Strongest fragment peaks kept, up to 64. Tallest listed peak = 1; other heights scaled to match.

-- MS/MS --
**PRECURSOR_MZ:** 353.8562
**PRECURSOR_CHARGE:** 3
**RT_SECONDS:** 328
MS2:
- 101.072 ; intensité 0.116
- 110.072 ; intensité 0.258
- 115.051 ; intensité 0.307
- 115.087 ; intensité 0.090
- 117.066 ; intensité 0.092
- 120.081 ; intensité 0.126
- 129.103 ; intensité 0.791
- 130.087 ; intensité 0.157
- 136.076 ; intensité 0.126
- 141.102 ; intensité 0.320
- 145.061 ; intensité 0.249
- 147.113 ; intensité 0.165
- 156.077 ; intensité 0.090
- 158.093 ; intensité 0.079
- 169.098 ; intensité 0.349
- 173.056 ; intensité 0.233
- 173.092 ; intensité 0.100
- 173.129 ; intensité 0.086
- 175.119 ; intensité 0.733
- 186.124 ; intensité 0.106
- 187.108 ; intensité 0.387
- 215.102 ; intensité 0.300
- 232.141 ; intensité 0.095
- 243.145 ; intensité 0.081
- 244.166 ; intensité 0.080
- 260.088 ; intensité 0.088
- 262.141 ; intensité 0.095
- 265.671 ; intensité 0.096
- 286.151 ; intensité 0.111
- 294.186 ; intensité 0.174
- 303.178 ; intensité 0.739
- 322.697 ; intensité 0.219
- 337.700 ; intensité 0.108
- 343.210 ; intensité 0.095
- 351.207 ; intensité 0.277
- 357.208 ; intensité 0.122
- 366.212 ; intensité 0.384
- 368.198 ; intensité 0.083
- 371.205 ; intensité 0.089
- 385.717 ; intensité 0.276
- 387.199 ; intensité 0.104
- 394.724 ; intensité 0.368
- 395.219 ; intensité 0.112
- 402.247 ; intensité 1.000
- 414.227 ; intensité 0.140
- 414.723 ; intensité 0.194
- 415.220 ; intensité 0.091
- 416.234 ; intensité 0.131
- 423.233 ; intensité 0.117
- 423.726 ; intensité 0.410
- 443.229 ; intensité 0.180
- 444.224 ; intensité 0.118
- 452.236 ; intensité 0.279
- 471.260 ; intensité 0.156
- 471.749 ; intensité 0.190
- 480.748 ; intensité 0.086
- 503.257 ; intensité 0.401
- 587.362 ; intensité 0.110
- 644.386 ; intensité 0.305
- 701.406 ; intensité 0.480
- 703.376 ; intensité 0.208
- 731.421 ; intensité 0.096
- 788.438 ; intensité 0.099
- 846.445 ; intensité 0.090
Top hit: VDGSGK(+114.04)VQR
Assignment confidence: 0.99
Calculated mass: 1058.5469 Da
Mass error: -0.1 ppm
Bond coverage: 8 of 8
Neutral mass: 1058.547 Da
Order taken from the database: none
Fragment assignments: immonium Q (101.072), int GS-28 (117.066), int GS (145.061), y1-17 (158.093), int DG (173.056), y1 (175.119), a2 (187.108), b2 (215.102), int DGS (260.088), y2-17 (286.151), y2 (303.178), y4^2+ (322.697), y5^2+ (351.207), y6-18^2+ (385.717), int SGK(+114.04) (387.199), y6^2+ (394.724), y3 (402.247), y7-18^2+ (414.227), y7-17^2+ (414.723), y7^2+ (423.233), b8^2+ (443.229), int GSGK(+114.04) (444.224), y8^2+ (480.748), y4 (644.386), y5 (701.406), y6 (788.438)

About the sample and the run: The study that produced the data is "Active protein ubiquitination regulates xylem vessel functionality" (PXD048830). Organism of origin: Arabidopsis thaliana. The sample: material: seedling; treatment: dexamethasone (DEX); dose: 10 uM; time: 6 h; medium: Murashige and Skoog medium; extract: ubiquitin remnant (K-ε-GG) peptide immunoprecipitation. Digestion protease: trypsin. How were the spectra acquired? On Q Exactive Plus, using HCD.